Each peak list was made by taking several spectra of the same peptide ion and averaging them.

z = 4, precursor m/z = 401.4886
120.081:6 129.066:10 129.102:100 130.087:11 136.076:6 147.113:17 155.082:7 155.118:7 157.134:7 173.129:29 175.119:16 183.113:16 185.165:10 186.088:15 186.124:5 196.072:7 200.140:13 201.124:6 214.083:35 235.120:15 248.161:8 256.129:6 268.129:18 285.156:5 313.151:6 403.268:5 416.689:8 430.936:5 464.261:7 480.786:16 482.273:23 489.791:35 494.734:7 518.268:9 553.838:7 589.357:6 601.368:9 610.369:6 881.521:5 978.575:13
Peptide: (fo)-GQVLAKPGTIKPHTK (0.98)
Mods: formylation on the N-terminus; Molecular formula: C72H123N21O20; Calculated mass: 1601.9253 Da; Matched intensity: 68%
Assigned peaks: y1 (147.11), y2 (248.16), y4 (482.27), y5 (610.37), y8 (881.52), y9 (978.58), y9(2+) (489.79), y10(2+) (553.84), y11(2+) (589.36), y12(3+) (430.94), b2 (214.08), b3 (313.15), y1-18 (129.10), y1-17 (130.09), y4-18 (464.26), y9-18(2+) (480.79), b2-18 (196.07), a2 (186.09), a3 (285.16), PG internal (155.08), AK internal (200.14), PH internal (235.12), PGT internal (256.13)

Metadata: Species of origin: Escherichia coli. The method of fragmentation was HCD.